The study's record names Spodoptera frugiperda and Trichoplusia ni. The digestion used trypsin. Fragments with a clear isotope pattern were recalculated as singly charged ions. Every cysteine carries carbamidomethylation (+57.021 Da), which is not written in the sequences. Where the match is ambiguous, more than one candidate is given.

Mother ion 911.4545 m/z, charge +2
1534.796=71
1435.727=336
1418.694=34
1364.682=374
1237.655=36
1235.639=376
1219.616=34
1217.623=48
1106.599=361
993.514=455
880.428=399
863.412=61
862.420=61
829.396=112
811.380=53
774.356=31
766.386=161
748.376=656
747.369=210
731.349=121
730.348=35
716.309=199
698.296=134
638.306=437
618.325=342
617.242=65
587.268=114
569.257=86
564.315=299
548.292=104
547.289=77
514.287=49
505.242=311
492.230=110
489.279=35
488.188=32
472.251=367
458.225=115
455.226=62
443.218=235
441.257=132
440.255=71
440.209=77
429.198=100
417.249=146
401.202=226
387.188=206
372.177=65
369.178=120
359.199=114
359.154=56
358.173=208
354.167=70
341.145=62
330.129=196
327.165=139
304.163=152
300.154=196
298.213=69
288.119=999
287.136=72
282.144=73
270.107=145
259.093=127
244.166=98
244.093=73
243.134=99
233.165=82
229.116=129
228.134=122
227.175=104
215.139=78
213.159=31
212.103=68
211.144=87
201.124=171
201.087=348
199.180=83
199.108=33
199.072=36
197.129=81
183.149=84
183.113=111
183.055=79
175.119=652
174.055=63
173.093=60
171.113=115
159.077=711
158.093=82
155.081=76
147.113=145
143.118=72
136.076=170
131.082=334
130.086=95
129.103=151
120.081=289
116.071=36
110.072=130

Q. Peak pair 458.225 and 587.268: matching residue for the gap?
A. The match is glutamate (E): gap 129.043, residue mass 129.043.

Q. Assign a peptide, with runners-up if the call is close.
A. SAEVAEELLNW(+15.99)FLER
Est. probability: 90%

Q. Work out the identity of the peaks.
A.
120.08 F immonium
131.08 a2
143.12 internal-VA-28
158.09 y1-17
159.08 b2
171.11 internal-VA
173.09 internal-AE-28
175.12 y1
199.18 internal-LL-28
201.09 internal-AE
215.14 internal-EL-28
227.18 internal-LL
228.13 internal-LN
243.13 internal-EL
259.09 internal-EE
270.11 b3-18
282.14 internal-AEV-18
287.14 y2-17
288.12 b3
300.15 internal-AEV
304.16 y2
330.13 internal-AEE
354.17 internal-EEL-18
369.18 b4-18
372.18 internal-EEL
387.19 b4
417.25 y3
429.20 internal-EVAE
440.21 b5-18
458.23 b5
547.29 y4-17
564.32 y4
569.26 b6-18
587.27 b6
618.33 y9^2+
698.30 b7-18
716.31 b7
748.38 y5-18
766.39 y5
811.38 b8-18
829.40 b8
862.42 y6-18
863.41 y6-17
880.43 y6
993.51 y7
1106.60 y8
1217.62 y9-18
1235.64 y9
1364.68 y10
1418.69 y11-17
1435.73 y11
1534.80 y12

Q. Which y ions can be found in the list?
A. y1, y2, y3, y4, y5, y6, y7, y8, y9, y10, y11 and y12.

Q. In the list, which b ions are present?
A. b2, b3, b4, b5, b6, b7 and b8.